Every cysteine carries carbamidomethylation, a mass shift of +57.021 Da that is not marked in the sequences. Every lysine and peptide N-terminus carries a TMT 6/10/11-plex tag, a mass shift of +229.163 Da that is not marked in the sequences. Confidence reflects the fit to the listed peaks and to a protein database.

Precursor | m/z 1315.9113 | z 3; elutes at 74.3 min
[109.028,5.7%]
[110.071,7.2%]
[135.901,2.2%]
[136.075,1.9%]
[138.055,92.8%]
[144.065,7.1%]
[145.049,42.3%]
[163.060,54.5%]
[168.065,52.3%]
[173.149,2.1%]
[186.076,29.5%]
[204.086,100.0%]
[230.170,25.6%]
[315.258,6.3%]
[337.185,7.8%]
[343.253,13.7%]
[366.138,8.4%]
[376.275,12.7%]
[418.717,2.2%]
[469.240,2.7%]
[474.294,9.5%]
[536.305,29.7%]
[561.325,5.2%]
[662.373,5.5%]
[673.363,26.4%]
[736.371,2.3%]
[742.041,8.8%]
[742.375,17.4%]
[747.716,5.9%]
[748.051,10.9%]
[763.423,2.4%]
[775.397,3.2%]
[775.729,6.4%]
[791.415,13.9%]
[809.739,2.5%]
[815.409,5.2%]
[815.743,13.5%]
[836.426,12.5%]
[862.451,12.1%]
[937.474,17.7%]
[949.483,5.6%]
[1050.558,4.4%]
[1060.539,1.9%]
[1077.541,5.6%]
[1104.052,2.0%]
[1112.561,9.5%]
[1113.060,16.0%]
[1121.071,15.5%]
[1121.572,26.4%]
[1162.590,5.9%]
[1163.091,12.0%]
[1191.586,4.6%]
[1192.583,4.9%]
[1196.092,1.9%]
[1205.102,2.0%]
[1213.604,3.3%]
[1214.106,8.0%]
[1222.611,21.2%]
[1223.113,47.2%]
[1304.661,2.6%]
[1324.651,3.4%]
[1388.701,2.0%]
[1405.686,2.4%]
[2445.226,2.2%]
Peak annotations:
HexNAc: 204.086
HexNAc fragment: 138.055
HexNAc-2H2O: 168.065
Y1²⁺ iso1: 1223.113
y2: 536.305
HexNAc-H2O: 186.076
y3: 673.363
Y0²⁺ iso1: 1121.572
cleaved tag: 230.170
Y1²⁺: 1222.611
y5: 937.474
Y0²⁺: 1121.071
b5: 791.415
b1: 343.253
Y1³⁺ iso1: 815.743
y1: 376.275
y4: 836.426
b6: 862.451
Y0³⁺ iso1: 748.051
b2: 474.294
HexHexNAc: 366.138
y3²⁺: 337.185
immonium H: 110.071
HexNAc fragment: 144.065
a1: 315.258
Y0³⁺: 747.716
b8: 1077.541
b7: 949.483
b4: 662.373
b3: 561.325
Y1³⁺: 815.409
b9 iso1: 1192.583
b9: 1191.586
y6: 1050.558
y5²⁺: 469.240
b10: 1304.661
a5: 763.423
y4²⁺: 418.717
b11-NH3: 1388.701
immonium Y: 136.075
Proposed peptide: LMSTEASQN[Glycan:HexNAc2Hex8]ITYHCK as its M+2 isotope [very likely, 90%]
Theoretical neutral mass: 3942.7149 Da
Share of listed intensity explained: 76%
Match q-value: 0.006
Measured neutral mass: 3944.712 Da (M+2 peak)
Order taken from the database: none

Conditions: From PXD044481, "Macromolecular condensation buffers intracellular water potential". The sample comes from Mus musculus. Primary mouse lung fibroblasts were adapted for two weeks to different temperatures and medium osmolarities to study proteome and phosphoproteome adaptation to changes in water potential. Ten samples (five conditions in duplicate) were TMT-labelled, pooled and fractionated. Recorded for this sample: material: primary lung fibroblasts; tmt channels: control, hypoosmotic, hyperosmotic, low temperature, high temperature (duplicates) mixed in one run. Proteins were digested with trypsin. MS2 spectra: HCD, acquired on Q Exactive.